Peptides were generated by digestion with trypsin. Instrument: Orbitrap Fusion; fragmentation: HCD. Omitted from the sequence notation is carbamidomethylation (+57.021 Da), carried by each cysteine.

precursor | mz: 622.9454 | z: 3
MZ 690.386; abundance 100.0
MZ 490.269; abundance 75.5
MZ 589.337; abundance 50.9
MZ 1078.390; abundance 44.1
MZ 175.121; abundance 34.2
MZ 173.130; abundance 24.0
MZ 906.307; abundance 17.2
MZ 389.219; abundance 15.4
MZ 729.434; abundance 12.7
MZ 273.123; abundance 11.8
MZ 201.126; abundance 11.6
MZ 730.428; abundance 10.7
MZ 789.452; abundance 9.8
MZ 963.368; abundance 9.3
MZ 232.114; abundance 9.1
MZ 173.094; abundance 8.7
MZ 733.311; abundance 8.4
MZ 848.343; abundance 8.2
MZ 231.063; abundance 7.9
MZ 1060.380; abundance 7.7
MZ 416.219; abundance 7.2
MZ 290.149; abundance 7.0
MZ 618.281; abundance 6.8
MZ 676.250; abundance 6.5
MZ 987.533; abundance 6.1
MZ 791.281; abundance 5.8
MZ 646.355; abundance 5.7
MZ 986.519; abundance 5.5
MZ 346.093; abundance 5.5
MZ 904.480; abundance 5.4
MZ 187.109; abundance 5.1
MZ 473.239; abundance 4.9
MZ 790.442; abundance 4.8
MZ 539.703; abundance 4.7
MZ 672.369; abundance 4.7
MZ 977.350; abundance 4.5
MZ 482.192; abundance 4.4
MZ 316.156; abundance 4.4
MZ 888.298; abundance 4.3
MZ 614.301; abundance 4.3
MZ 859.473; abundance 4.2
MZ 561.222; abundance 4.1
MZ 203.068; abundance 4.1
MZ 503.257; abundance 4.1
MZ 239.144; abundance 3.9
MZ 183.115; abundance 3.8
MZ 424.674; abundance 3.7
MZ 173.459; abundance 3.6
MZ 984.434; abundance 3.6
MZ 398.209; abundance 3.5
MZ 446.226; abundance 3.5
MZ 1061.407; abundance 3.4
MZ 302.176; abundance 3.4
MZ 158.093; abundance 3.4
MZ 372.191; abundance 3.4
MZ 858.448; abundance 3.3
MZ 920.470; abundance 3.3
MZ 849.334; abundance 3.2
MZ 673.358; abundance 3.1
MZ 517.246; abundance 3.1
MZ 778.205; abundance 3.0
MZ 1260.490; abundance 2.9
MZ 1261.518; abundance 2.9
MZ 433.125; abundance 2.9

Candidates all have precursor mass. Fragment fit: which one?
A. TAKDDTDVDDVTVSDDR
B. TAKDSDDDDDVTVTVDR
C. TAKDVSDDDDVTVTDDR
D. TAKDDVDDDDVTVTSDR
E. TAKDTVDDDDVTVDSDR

Candidate B, TAKDSDDDDDVTVTVDR. Counting the matched b and y ions gives 5 for A, 17 for B, 4 for C, 4 for D and 4 for E.

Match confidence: confident
Peak identities:
ion	m/z
y1+	175.121
y2+	290.149
y3+	389.219
y4+	490.269
y5+	589.337
y6+	690.386
y7+	789.452
y8+	904.480
b2+	173.094
b4+	416.219
b5+	503.257
b6+	618.281
b7+	733.311
b8+	848.343
b8++	424.674
b9+	963.368
b9++	482.192
b10+	1078.390
b10++	539.703
y1-NH3+	158.093
y2-NH3+	273.123
y3-NH3+	372.191
y4-NH3+	473.239
y6-H2O+	672.369
y6-NH3+	673.358
b4-H2O+	398.209
b10-H2O+	1060.380
b12-H2O+	1260.490
int. VT-CO	173.130
int. VT-H2O	183.115
int. VT	201.126
int. DS	203.068
int. DD	231.063
int. TVT	302.176
int. DVT	316.156
int. DDD	346.093
int. DSDD	433.125